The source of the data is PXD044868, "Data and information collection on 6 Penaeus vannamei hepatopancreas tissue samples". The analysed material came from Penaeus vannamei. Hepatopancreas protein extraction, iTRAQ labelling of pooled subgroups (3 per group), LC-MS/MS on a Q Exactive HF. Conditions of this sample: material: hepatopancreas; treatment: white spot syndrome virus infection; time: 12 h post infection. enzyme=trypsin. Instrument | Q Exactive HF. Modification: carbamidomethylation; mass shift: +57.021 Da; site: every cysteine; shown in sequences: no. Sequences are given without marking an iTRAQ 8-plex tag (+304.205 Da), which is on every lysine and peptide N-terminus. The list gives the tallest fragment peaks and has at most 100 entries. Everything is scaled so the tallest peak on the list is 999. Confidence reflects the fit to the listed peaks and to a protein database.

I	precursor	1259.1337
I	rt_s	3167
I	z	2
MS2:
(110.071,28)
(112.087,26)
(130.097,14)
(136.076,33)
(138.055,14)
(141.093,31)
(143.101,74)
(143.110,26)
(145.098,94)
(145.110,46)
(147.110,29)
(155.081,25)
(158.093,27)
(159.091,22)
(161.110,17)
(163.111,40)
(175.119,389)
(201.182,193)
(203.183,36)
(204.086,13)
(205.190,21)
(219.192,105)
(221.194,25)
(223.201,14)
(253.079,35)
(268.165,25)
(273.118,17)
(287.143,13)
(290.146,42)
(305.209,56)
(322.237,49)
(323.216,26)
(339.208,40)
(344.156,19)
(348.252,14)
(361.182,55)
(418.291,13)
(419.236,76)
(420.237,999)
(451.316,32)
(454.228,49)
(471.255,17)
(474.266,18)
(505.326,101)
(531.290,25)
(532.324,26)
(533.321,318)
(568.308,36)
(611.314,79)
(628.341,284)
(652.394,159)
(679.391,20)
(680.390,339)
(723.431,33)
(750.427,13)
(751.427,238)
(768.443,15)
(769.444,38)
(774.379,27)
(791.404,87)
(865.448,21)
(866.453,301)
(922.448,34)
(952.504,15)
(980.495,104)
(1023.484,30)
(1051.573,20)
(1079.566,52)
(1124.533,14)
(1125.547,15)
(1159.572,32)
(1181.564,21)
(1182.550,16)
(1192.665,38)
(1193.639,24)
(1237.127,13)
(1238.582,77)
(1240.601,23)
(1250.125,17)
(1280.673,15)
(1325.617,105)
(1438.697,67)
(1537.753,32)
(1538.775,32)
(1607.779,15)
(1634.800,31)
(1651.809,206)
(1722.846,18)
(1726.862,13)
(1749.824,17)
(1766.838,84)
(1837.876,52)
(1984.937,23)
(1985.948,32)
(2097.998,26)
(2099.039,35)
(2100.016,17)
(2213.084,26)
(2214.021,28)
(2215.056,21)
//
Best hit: DLFAN[Deamidated]NVLSGGTTMYPGIADR, probability 99%
PTMs: deamidation on N5; Formula: C103[13C]7H173N28[15N]O36S; Mass error: +0.2 ppm; Intensity explained: 74%; Cleavages seen: 20 of 20; Stretches of unproven order: none
Fragment ions: 112.087 (imm. R-NH3), 136.076 (imm. Y), 155.081 (int(PG)), 158.093 (y1-NH3), 175.119 (y1), 268.165 (int(PGI)), 273.118 (y2-NH3), 290.146 (y2), 344.156 (y3-NH3), 361.182 (y3), 420.237 (b1), 454.228 (int(PGIAD)), 474.266 (y4), 505.326 (a2), 531.290 (y5), 533.321 (b2), 611.314 (y6-NH3), 628.341 (y6), 652.394 (a3), 680.390 (b3), 723.431 (a4), 751.427 (b4), 774.379 (y7-NH3), 791.404 (y7), 866.453 (b5), 922.448 (y8), 952.504 (a6), 980.495 (b6), 1023.484 (y9), 1051.573 (a7), 1079.566 (b7), 1124.533 (y10), 1181.564 (y11), 1192.665 (b8), 1238.582 (y12), 1250.125 (parent-H2O++), 1325.617 (y13), 1438.697 (y14), 1537.753 (y15), 1634.800 (y16-NH3), 1651.809 (y16), 1726.862 (b14), 1749.824 (y17-NH3), 1766.838 (y17), 1837.876 (y18), 1984.937 (y19), 1985.948 (y19 13C), 2097.998 (y20)